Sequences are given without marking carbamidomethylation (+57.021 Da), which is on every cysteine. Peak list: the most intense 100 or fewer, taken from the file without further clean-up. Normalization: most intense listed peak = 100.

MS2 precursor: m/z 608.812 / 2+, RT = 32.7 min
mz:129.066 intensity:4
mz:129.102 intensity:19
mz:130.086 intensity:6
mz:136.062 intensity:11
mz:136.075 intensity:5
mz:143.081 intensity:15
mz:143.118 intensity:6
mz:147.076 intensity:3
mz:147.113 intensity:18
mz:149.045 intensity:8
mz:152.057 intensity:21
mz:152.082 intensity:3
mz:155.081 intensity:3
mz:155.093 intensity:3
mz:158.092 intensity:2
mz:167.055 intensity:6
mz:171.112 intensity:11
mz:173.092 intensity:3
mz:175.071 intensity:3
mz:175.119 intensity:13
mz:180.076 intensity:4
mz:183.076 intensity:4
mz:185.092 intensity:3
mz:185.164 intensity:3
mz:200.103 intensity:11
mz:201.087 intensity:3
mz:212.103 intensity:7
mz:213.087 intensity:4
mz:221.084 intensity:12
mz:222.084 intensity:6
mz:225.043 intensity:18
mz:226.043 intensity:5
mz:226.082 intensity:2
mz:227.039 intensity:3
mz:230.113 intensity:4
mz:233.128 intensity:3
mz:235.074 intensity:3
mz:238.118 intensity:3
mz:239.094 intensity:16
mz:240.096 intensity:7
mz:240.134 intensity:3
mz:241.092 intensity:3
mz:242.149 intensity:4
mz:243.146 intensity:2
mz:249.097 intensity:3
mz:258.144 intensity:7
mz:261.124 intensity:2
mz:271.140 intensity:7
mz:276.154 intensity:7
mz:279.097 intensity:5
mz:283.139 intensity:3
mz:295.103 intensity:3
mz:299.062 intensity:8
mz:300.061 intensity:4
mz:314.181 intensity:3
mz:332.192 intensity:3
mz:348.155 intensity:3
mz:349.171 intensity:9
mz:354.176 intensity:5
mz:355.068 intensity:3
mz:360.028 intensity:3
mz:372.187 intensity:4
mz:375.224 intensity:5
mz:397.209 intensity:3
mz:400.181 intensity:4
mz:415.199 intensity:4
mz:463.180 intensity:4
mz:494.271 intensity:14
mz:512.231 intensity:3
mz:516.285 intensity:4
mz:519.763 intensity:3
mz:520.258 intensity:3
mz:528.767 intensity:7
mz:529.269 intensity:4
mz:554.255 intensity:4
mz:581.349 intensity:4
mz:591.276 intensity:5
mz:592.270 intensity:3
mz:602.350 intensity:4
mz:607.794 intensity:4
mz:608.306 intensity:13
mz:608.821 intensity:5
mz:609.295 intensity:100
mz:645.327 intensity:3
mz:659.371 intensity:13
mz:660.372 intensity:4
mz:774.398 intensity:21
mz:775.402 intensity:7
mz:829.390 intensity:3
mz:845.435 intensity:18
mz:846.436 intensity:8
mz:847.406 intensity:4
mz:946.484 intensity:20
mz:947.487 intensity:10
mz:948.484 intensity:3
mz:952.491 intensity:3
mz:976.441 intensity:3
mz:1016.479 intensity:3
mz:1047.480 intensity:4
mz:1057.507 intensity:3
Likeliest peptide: AAQTADGGGLVEK
Assignment confidence: 99%
Theoretical neutral mass: 1215.6095 Da
Matched intensity: 31%
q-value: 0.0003
Measured neutral mass: 1215.609 Da
Specificity: one end was not made by the enzyme
What each peak is: 129.102 y1-H2O+, 130.086 y1-NH3+, 143.081 b2+, 147.113 y1+, 243.146 a3+, 258.144 y2-H2O+, 271.140 b3+, 276.154 y2+, 354.176 b4-H2O+, 372.187 b4+, 375.224 y3+, 528.767 y11-H2O++, 529.269 y11-H2O++ iso1, 602.350 y6+, 659.371 y7+, 660.372 y7+ iso1, 774.398 y8+, 775.402 y8+ iso1, 845.435 y9+, 846.436 y9+ iso1, 946.484 y10+, 947.487 y10+ iso1, 948.484 y10+ iso2, 1057.507 y11-NH3+

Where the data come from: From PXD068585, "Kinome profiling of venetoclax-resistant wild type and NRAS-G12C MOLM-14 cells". Taxonomy: Homo sapiens. The sample: strain: MOLM-14; material: cells; genotype: NRAS G12C; extract: multiplexed kinase inhibitor bead enrichment. Cleavage enzyme: trypsin. Instrument = Q Exactive HF; fragmentation = HCD.